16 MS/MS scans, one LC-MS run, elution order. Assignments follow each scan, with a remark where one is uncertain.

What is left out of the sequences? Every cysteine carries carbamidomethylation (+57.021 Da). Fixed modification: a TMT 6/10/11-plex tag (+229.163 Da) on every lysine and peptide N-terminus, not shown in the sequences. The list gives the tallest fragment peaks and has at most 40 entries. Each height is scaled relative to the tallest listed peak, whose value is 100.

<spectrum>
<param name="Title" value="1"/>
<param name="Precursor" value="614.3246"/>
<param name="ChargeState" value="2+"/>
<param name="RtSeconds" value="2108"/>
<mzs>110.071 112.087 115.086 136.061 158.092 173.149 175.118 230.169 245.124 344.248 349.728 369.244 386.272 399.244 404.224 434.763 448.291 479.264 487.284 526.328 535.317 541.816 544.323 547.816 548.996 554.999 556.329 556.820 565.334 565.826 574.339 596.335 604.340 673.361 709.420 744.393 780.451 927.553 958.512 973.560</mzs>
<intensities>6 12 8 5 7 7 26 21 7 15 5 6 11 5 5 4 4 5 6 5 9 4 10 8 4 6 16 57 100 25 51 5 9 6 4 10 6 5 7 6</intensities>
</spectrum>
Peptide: RAS[Phospho]SIAASR
Estimated confidence: 95%
Peak annotations: 112.087 is immonium R-NH3; 158.092 is y1-NH3; 175.118 is y1; 230.169 is whole tag; 245.124 is y2-NH3; 386.272 is b1; 399.244 is b6-H3PO4^2; 404.224 is y4; 434.763 is b7-H3PO4^2; 526.328 is b3-H3PO4; 565.334 is parent-H3PO4^2; 604.340 is y6; 673.361 is y7-H3PO4; 744.393 is y8-H3PO4

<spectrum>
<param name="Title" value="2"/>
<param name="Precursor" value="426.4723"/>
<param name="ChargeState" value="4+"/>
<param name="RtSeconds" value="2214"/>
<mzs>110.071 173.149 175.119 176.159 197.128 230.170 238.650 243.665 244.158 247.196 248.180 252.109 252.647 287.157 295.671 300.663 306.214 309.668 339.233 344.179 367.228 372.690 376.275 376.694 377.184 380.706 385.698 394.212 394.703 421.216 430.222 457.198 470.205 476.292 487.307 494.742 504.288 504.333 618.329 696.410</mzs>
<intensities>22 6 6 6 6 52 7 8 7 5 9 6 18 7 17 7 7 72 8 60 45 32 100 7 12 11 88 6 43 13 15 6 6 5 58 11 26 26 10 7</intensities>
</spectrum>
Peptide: HHNS[Phospho]TAELQK
Estimated confidence: 90%
Close rivals: HHNST[Phospho]AELQK, probability 10%
The site of the modification is ambiguous.
Peak annotations (top candidate): 110.071 is immonium H; 230.170 is whole tag; 244.158 is y2-NH3^2; 252.109 is internal HN; 252.647 is b2^2; 300.663 is b3-H2O^2; 309.668 is b3^2; 339.233 is a1; 344.179 is b4-H3PO4^2; 367.228 is b1; 376.275 is y1; 394.703 is b5-H3PO4^2; 430.222 is b6-H3PO4^2; 470.205 is b6-H2O^2; 476.292 is a2; 487.307 is y2-NH3; 494.742 is b7-H3PO4^2; 504.288 is b2; 504.333 is y2; 618.329 is b3

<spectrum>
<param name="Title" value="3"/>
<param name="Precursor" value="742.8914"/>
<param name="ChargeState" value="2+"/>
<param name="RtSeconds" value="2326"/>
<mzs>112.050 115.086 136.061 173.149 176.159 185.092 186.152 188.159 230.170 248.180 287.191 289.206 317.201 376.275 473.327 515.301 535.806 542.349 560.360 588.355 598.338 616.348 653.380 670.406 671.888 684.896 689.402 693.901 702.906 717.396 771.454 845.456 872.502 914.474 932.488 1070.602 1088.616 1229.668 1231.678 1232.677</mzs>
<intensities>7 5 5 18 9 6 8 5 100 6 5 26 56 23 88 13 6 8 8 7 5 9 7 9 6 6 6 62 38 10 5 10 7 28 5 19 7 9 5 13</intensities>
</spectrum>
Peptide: SPTTTQS[Phospho]PK
Estimated confidence: 99%
Peak annotations: 230.170 is whole tag; 289.206 is a1; 317.201 is b1; 376.275 is y1; 473.327 is y2; 515.301 is b3; 535.806 is y8-H3PO4^2; 542.349 is y3-H3PO4; 588.355 is a4; 598.338 is b4-H2O; 616.348 is b4; 670.406 is y4-H3PO4; 689.402 is a5; 693.901 is parent-H3PO4^2; 717.396 is b5; 771.454 is y5-H3PO4; 845.456 is b6; 872.502 is y6-H3PO4; 914.474 is b7-H3PO4; 1070.602 is y8-H3PO4

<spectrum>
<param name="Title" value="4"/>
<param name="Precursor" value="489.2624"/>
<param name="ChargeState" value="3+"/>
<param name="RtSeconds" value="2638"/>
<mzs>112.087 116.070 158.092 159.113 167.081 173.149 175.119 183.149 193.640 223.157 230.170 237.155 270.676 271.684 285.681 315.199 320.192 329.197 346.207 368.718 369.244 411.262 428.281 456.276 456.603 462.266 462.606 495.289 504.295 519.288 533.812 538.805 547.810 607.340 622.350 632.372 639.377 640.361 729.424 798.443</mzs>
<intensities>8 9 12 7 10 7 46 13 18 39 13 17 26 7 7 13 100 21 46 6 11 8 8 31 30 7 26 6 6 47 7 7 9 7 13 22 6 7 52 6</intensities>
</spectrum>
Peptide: RSPS[Phospho]PLGTSVR
Estimated confidence: 99%
Peak annotations: 112.087 is immonium R-NH3; 158.092 is y1-NH3; 175.119 is y1; 193.640 is b1^2; 230.170 is whole tag; 237.155 is b2^2; 285.681 is b3^2; 320.192 is b4-H3PO4^2; 368.718 is b5-H3PO4^2; 456.276 is b2-NH3; 456.603 is parent-H3PO4^3; 462.266 is y4; 504.295 is b8-H3PO4^2; 519.288 is y5; 547.810 is b9-H3PO4^2; 632.372 is y6; 639.377 is b4-H3PO4; 729.424 is y7; 798.443 is y8-H3PO4

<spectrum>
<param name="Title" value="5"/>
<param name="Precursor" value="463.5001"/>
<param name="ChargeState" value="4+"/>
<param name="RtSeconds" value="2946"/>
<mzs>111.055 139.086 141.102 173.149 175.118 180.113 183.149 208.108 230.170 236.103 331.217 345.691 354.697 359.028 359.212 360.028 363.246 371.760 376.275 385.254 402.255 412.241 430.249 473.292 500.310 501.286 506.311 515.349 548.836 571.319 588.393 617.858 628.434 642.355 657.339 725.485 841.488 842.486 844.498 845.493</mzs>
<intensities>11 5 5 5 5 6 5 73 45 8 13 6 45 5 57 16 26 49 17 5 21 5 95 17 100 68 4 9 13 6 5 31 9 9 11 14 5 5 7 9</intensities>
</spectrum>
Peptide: EAASS[Phospho]PAGEPLRK
Estimated confidence: 85%
Close rivals: EAAS[Phospho]SPAGEPLRK, probability 15%
The site of the modification is ambiguous.
Peak annotations (top candidate): 230.170 is whole tag; 331.217 is a1; 359.212 is b1; 363.246 is y4-NH3^2; 371.760 is y4^2; 376.275 is y1; 402.255 is a2; 412.241 is b2-H2O; 430.249 is b2; 473.292 is a3; 500.310 is y7^2; 501.286 is b3; 515.349 is y2-NH3; 548.836 is y8^2; 628.434 is y3-NH3; 657.339 is b5-H3PO4; 725.485 is y4-NH3

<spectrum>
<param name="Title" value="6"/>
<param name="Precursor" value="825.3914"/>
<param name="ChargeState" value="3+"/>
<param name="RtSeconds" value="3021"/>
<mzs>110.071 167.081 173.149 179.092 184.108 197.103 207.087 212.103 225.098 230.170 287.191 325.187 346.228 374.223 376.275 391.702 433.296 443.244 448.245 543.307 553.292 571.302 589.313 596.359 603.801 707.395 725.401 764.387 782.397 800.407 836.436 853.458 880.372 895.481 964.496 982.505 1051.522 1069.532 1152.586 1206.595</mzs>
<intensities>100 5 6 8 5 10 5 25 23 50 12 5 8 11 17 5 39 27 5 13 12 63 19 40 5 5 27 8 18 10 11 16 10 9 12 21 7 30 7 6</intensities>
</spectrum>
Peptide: GSS[Phospho]QPNLSTSHSEQEYGK
Estimated confidence: 98%
Peak annotations: 110.071 is immonium H; 184.108 is internal PN-CO; 197.103 is internal SH-CO; 207.087 is internal SH-H2O; 212.103 is internal PN; 225.098 is internal SH; 230.170 is whole tag; 287.191 is b1; 325.187 is internal PNL; 346.228 is a2; 374.223 is b2; 376.275 is y1; 433.296 is y2; 443.244 is b3-H3PO4; 571.302 is b4-H3PO4; 596.359 is y3; 603.801 is y8^2; 707.395 is y4-H2O; 725.401 is y4; 782.397 is b6-H3PO4; 836.436 is y5-NH3; 853.458 is y5; 880.372 is b6; 895.481 is b7-H3PO4; 964.496 is y6-H2O; 982.505 is y6; 1051.522 is y7-H2O; 1069.532 is y7; 1206.595 is y8

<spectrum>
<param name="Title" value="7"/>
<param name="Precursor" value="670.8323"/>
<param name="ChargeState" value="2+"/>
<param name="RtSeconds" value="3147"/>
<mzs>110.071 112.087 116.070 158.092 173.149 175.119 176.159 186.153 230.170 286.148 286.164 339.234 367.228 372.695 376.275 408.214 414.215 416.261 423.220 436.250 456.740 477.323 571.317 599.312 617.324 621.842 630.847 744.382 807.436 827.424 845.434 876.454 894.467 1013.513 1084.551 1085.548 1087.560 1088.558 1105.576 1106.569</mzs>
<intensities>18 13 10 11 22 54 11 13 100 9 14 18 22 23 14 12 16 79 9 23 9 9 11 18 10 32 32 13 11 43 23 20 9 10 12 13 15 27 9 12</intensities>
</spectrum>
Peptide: HS[Phospho]YIDLQR
Estimated confidence: 99%
Peak annotations: 110.071 is immonium H; 112.087 is immonium R-NH3; 158.092 is y1-NH3; 175.119 is y1; 230.170 is whole tag; 286.148 is y2-NH3; 339.234 is a1; 367.228 is b1; 414.215 is b5-H3PO4^2; 416.261 is y3; 436.250 is b2-H3PO4; 599.312 is b3-H3PO4; 621.842 is parent-H3PO4^2; 807.436 is y6; 827.424 is b5-H3PO4; 876.454 is y7-H3PO4

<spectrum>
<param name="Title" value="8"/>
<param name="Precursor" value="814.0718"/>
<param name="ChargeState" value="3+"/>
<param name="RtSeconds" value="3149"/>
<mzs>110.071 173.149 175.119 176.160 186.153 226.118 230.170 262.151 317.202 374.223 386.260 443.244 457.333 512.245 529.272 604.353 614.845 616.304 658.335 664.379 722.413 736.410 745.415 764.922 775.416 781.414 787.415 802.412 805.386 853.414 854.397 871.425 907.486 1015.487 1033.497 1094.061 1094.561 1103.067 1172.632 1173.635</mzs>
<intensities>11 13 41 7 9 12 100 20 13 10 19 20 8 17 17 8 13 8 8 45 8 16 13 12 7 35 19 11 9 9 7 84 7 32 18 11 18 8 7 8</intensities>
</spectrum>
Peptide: SGS[Phospho]SQELDVKPSASPQER
Estimated confidence: 80%
Close rivals: SGSS[Phospho]QELDVKPSASPQER, probability 15%
The site of the modification is ambiguous.
Peak annotations (top candidate): 175.119 is y1; 226.118 is internal PQ; 230.170 is whole tag; 317.202 is b1; 374.223 is b2; 443.244 is b3-H3PO4; 457.333 is internal VK; 512.245 is y4-NH3; 529.272 is y4; 614.845 is y9^2; 616.304 is y5; 658.335 is b5-H3PO4; 664.379 is y10^2; 736.410 is b10-H3PO4^2; 781.414 is parent-H3PO4^3; 853.414 is y8-H2O; 854.397 is y8-NH3; 871.425 is y8; 907.486 is b14-H3PO4^2; 1015.487 is b8-H3PO4

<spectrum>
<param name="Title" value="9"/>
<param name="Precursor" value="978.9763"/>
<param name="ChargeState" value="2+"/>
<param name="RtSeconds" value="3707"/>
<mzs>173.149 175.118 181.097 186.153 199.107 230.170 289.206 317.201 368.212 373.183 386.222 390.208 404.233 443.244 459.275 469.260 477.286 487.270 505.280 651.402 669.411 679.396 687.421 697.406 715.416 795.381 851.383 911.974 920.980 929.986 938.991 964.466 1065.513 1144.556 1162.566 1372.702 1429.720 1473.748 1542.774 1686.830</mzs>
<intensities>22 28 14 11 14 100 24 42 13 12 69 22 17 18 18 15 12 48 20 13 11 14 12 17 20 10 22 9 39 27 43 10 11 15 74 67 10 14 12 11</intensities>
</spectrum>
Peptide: SST[Phospho]PLPTISSSAENTR
Estimated confidence: 85%
Close rivals: SS[Phospho]TPLPTISSSAENTR, probability 10%
The site of the modification is ambiguous.
Peak annotations (top candidate): 175.118 is y1; 181.097 is internal PT-H2O; 199.107 is internal PT; 230.170 is whole tag; 289.206 is a1; 317.201 is b1; 373.183 is y3-NH3; 386.222 is b2-H2O; 390.208 is y3; 404.233 is b2; 487.270 is b3-H3PO4; 697.406 is b5-H3PO4; 795.381 is b5; 851.383 is y8; 929.986 is parent-H3PO4^2; 964.466 is y9; 1065.513 is y10; 1144.556 is y11-H2O; 1162.566 is y11; 1372.702 is y13; 1542.774 is y15-H3PO4

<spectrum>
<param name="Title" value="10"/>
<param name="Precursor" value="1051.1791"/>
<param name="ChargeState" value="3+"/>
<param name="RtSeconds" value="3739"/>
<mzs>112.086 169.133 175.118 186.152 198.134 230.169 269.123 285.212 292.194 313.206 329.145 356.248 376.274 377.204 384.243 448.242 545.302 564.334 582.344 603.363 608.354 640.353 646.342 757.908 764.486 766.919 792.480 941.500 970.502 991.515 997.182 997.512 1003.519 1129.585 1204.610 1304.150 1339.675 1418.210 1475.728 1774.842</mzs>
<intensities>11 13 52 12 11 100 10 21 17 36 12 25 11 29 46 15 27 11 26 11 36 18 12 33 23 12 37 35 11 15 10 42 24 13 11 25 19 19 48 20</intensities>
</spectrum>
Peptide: M[Oxidation]APTPIPTRS[Phospho]PSDSSTASTPVAEQIER
Estimated confidence: 85%
Peak annotations: 112.086 is immonium R-NH3; 175.118 is y1; 230.169 is whole tag; 329.145 is internal AEQ; 377.204 is b1; 384.243 is b2-CH4SO; 448.242 is b2; 582.344 is b4-CH4SO; 640.353 is b10-H3PO4^2; 646.342 is b4; 792.480 is b6-CH4SO; 941.500 is y8; 1129.585 is y10; 1204.610 is y23-H3PO4^2; 1475.728 is y14; 1774.842 is y17

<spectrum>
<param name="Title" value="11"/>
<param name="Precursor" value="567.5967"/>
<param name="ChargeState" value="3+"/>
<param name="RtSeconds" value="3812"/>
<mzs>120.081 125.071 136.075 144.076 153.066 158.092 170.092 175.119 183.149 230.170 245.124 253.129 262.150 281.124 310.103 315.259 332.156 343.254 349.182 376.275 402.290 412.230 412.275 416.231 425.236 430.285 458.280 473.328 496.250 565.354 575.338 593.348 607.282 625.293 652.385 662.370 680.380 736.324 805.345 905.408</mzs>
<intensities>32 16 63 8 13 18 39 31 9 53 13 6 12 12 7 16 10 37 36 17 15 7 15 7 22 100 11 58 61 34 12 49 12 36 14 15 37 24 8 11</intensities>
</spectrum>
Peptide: LSYSTS[Phospho]QEFSSR
Estimated confidence: 85%
Close rivals: LSYST[Phospho]SQEFSSR, probability 15%
The site of the modification is ambiguous.
Peak annotations (top candidate): 120.081 is immonium F; 136.075 is immonium Y; 158.092 is y1-NH3; 175.119 is y1; 230.170 is whole tag; 245.124 is y2-NH3; 262.150 is y2; 315.259 is a1; 332.156 is y3-NH3; 343.254 is b1; 349.182 is y3; 402.290 is a2; 412.275 is b2-H2O; 430.285 is b2; 496.250 is y4; 565.354 is a3; 575.338 is b3-H2O; 593.348 is b3; 607.282 is y5-H2O; 625.293 is y5; 652.385 is a4; 662.370 is b4-H2O; 680.380 is b4; 736.324 is y6-NH3

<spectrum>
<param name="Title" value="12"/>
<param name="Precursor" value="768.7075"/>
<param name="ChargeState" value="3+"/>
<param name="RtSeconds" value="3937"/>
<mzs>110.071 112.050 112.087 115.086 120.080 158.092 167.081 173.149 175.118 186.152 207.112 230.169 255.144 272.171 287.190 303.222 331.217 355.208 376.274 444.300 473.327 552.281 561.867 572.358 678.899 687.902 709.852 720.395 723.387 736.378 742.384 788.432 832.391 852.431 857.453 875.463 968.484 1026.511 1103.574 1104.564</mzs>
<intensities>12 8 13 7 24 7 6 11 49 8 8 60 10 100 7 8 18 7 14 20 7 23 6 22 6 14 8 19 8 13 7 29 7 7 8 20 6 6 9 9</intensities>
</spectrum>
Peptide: TLQTDSIDSFETQRT[Phospho]PR
Estimated confidence: 95%
Peak annotations: 112.087 is immonium R-NH3; 120.080 is immonium F; 158.092 is y1-NH3; 175.118 is y1; 230.169 is whole tag; 255.144 is y2-NH3; 272.171 is y2; 303.222 is a1; 331.217 is b1; 355.208 is y3-H3PO4; 444.300 is b2; 552.281 is y9-H3PO4^2; 572.358 is b3; 709.852 is y12-H3PO4^2; 788.432 is b5; 857.453 is b6-H2O; 875.463 is b6; 1103.574 is b8

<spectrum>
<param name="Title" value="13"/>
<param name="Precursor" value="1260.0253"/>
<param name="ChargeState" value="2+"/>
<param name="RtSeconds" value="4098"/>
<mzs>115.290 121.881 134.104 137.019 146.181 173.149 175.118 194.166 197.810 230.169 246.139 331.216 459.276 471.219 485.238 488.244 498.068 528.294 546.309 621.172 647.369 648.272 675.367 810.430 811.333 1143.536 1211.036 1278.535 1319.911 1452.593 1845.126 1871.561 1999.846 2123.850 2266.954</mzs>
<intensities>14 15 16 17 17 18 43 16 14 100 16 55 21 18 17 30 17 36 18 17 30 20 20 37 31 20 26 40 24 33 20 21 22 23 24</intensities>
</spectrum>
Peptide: TQS[Phospho]FYMSSPGPSEYCPSER
Estimated confidence: 90%
Close rivals: TQSFYMSS[Phospho]PGPSEYCPSER, probability 5%
The site of the modification is ambiguous.
Peak annotations (top candidate): 175.118 is y1; 230.169 is whole tag; 331.216 is b1; 459.276 is b2; 471.219 is y4-NH3; 488.244 is y4; 528.294 is b3-H3PO4; 648.272 is y5; 675.367 is b4-H3PO4; 811.333 is y6; 1143.536 is b8-H3PO4; 1211.036 is parent-H3PO4^2; 1278.535 is y11; 1452.593 is y13

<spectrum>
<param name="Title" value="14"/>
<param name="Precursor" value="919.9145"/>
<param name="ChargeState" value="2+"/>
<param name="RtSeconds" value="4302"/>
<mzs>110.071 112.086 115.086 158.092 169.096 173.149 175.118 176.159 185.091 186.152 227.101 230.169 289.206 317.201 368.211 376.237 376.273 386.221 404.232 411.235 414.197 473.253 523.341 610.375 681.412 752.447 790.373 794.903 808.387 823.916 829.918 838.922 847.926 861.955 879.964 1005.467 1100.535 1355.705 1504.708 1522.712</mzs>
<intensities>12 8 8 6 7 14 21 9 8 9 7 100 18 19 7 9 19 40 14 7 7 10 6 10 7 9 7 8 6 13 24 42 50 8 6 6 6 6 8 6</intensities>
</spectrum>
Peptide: SSSSTEQS[Phospho]LMM[Oxidation]GLR
Estimated confidence: 45%
Close rivals: SSSSTEQS[Phospho]LM[Oxidation]MGLR, probability 40%
The site of the modification is ambiguous.
Peak annotations (top candidate): 112.086 is immonium R-NH3; 158.092 is y1-NH3; 175.118 is y1; 230.169 is whole tag; 289.206 is a1; 317.201 is b1; 376.237 is a2; 386.221 is b2-H2O; 404.232 is b2; 473.253 is b3-H2O; 790.373 is b6-H2O; 808.387 is b6; 1005.467 is b8-H3PO4

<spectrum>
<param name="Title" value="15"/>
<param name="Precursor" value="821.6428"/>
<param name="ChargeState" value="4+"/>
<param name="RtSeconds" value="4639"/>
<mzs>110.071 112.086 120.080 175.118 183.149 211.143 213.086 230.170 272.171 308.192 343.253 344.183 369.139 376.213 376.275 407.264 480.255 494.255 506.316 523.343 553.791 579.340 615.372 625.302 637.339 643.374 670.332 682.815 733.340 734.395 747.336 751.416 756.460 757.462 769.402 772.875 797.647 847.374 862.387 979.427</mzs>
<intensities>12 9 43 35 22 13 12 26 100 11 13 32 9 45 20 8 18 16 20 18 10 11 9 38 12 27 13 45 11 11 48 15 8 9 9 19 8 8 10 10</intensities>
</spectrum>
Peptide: GREDVSNFDDEFTSEAPILT[Phospho]PPREPR
Estimated confidence: 90%
Peak annotations: 112.086 is immonium R-NH3; 120.080 is immonium F; 175.118 is y1; 183.149 is internal PI-CO; 211.143 is internal PI; 230.170 is whole tag; 272.171 is y2; 344.183 is b4^2; 376.213 is y6^2; 480.255 is internal PPRE; 494.255 is b7^2; 579.340 is y10-H3PO4^2; 625.302 is b9^2; 637.339 is y5-NH3; 670.332 is b4-NH3; 682.815 is b10^2; 734.395 is y6-NH3; 747.336 is b11^2; 751.416 is y6; 769.402 is b5-NH3; 862.387 is b13-H2O^2; 979.427 is b15^2

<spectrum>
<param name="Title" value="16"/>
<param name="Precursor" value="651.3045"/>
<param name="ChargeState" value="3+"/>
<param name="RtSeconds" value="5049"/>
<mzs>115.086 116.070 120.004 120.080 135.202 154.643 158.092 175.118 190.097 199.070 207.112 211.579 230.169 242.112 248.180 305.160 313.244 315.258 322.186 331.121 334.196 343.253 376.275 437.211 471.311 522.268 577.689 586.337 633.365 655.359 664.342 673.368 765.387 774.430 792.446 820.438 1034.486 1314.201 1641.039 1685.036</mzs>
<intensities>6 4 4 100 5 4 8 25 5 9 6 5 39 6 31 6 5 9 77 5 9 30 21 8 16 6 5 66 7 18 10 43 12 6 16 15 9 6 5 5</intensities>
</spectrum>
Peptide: LQDSFAS[Phospho]ETNLDFR
Estimated confidence: 95%
Peak annotations: 120.080 is immonium F; 158.092 is y1-NH3; 175.118 is y1; 230.169 is whole tag; 305.160 is y2-NH3; 315.258 is a1; 322.186 is y2; 331.121 is internal QDS; 343.253 is b1; 437.211 is y3; 471.311 is b2; 586.337 is b3; 655.359 is b4-H2O; 664.342 is y5; 673.368 is b4; 765.387 is y6; 792.446 is a5; 820.438 is b5; 1034.486 is y9-H3PO4

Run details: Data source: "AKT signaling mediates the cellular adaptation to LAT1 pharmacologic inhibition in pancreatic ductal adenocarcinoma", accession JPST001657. The sample analysed here came from Homo sapiens. The digest was prepared with trypsin. Instrument of acquisition: Q Exactive.